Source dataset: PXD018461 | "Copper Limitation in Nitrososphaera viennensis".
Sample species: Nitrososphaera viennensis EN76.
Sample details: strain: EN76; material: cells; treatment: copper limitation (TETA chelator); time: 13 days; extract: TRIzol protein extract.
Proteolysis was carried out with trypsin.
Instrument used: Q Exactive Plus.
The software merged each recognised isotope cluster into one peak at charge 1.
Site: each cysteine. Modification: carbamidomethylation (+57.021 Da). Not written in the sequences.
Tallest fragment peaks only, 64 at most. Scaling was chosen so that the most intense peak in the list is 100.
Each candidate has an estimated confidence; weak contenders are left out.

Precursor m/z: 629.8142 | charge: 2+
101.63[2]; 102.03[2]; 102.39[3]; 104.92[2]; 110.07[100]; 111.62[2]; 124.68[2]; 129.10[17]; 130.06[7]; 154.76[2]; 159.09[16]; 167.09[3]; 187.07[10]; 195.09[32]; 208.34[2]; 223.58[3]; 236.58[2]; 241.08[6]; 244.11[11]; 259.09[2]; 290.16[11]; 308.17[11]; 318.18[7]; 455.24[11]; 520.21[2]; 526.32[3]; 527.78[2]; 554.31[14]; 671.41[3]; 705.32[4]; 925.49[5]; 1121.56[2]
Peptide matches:
  HGLFVKGWEEG | 99%
PTMs: none
Formula: C59H83N15O16
Calculated mass: 1257.6142 Da
Precursor mass error: -0.3 ppm
Matched intensity: 84%
From protein: 4Fe-4S ferredoxin iron-sulfur binding domain protein (NVIE_020610, A0A060HLF0)
Protein positions: 87-97
Residues whose order the peaks leave open: K6-G7, E10-G11
Marked peaks: [(520.21, "y4"), (705.32, "y6"), (1121.56, "y10"), (195.09, "b2"), (308.17, "b3"), (455.24, "b4"), (554.31, "b5"), (925.49, "b8"), (527.78, "b9^2"), (187.07, "y2-H2O"), (290.16, "b3-H2O"), (167.09, "a2"), (526.32, "a5"), (241.08, "internal EE-H2O"), (244.11, "internal GW"), (259.09, "internal EE"), (318.18, "internal GLF"), (110.07, "imm(H)"), (159.09, "imm(W)")]